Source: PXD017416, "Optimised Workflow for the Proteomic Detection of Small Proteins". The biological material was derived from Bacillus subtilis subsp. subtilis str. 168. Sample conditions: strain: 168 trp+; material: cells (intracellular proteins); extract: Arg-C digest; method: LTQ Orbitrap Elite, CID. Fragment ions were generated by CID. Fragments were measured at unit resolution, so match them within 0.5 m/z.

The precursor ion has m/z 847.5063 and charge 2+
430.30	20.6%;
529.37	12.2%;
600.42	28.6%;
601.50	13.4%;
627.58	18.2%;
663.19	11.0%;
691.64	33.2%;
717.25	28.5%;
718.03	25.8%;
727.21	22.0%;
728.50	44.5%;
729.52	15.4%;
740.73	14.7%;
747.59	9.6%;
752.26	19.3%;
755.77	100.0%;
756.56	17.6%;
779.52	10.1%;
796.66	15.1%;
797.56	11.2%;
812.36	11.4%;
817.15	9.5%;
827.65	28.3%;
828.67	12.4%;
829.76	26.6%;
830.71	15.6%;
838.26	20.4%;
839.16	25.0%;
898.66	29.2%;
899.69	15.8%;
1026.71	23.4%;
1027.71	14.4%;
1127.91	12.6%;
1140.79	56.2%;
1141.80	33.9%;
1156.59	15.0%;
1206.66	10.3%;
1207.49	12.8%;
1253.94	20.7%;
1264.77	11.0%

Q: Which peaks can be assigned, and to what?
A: {"y4": 430.30, "y5": 529.37, "y6": 600.42, "y7": 728.50, "y8": 827.65, "y9": 898.66, "y10": 1026.71, "y11": 1140.79, "y12": 1253.94, "y12++": 627.58, "y13++": 663.19, "y14++": 691.64, "y15++": 727.21, "y16++": 755.77, "b14": 1264.77, "b9-NH3": 779.52, "y6 isotope": 601.50, "y7 isotope": 729.52, "y8 isotope": 828.67, "y9 isotope": 899.69, "y10 isotope": 1027.71, "y11 isotope": 1141.80}

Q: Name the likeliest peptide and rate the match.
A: AIGAGALNQAVKAVAIAR
Chance of being right: 99%

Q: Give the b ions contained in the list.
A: b14.

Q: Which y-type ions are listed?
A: y4, y5, y6, y7, y8, y9, y10, y11, y12, y13, y14, y15 and y16.